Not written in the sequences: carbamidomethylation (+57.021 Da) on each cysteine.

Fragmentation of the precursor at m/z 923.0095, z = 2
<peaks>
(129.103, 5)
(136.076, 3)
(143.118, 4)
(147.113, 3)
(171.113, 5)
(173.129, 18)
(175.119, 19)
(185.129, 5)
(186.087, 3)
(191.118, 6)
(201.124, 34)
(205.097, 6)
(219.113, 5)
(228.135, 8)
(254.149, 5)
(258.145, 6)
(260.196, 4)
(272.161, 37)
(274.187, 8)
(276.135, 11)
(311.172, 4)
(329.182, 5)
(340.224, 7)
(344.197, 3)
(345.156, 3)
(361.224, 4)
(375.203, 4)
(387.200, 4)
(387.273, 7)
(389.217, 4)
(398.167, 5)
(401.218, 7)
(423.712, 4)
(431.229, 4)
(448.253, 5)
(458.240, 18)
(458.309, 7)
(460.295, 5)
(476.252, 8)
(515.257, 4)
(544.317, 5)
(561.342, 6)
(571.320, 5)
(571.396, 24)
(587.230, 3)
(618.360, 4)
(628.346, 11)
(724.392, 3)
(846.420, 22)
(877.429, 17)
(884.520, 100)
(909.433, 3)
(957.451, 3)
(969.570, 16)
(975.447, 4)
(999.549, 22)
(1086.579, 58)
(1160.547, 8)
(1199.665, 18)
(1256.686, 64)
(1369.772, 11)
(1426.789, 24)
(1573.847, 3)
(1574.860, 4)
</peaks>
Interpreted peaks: y1 at 175.119, y2 at 274.187, y3 at 387.273, y4 at 458.309, y5 at 571.396, y8 at 884.520, y9 at 999.549, y10 at 1086.579, y11 at 1199.665, y12 at 1256.686, y13 at 1369.772, y14 at 1426.789, y15 at 1573.847, b2 at 201.124, b3 at 272.161, b5 at 476.252, b3-H2O at 254.149, b4-H2O at 401.218, b5-H2O at 458.240, b6-H2O at 571.320, b7-H2O at 628.346, a2 at 173.129, a5 at 448.253, int. GL-CO at 143.118, int. GL at 171.113, int. LA at 185.129, int. AF-CO at 191.118, int. FG at 205.097, int. AF at 219.113, int. GLG at 228.135, int. GLS at 258.145, int. AFG at 276.135, int. FGLG at 375.203, int. LAFG at 389.217, y15 isotope at 1574.860
Putative peptide: SLAFGLGLSDPTDLAIVR 99%
Monoisotopic mass: 1844.0044 Da; Error: +0.0 ppm; Explained intensity: 78%; Backbone bonds with an ion: 14 of 17; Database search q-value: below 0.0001; Precursor neutral mass: 1844.004 Da

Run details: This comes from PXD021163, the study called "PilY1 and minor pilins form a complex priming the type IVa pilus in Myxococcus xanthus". Organism of origin: Myxococcus xanthus DK 1622. Recorded for this sample: strain: DK1622 derivative. Cleavage enzyme: trypsin. MS/MS acquired on Q Exactive.